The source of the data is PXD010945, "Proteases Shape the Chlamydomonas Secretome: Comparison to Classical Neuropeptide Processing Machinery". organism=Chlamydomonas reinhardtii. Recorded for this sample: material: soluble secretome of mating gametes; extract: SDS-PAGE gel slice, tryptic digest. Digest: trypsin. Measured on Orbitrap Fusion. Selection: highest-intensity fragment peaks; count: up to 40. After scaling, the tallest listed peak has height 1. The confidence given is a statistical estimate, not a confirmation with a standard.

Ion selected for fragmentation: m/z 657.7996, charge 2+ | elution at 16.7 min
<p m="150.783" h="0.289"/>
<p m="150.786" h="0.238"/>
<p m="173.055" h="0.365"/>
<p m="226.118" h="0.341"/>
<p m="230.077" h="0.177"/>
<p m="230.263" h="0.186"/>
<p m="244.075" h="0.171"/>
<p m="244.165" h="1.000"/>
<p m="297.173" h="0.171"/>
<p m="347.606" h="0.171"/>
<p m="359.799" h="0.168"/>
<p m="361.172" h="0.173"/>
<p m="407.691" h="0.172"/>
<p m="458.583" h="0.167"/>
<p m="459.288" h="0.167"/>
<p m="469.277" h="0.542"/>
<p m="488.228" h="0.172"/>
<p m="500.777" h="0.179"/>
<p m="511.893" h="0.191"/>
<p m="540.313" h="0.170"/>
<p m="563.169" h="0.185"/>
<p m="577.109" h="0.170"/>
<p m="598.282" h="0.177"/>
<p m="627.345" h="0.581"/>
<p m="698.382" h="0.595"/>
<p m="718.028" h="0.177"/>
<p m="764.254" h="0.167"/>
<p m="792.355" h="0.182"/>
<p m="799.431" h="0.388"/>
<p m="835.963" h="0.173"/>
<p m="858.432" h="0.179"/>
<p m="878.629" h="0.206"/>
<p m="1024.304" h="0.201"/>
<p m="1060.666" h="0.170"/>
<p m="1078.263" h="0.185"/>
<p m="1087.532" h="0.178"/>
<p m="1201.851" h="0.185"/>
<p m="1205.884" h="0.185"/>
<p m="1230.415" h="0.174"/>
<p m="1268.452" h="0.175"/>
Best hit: DGGDGNTASAPQPK
ID confidence: 99%
Modified residues: none | Elemental formula: C52H83N17O23 | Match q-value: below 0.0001 | Protein match: Fungal lipase-type domain-containing protein (CHLRE_09g390615v5, A0A2K3DE56) | Protein positions: 11-24 | Organism: Chlamydomonas reinhardtii | Neutral mass: 1313.585 Da | Order not fixed by the main ion series: D1-G2, D4-N6, P11-Q12, P13-K14
Assigned peaks:
* 173.055 = b2
* 230.077 = b3
* 244.165 = y2
* 469.277 = y4
* 540.313 = y5
* 627.345 = y6
* 698.382 = y7
* 799.431 = y8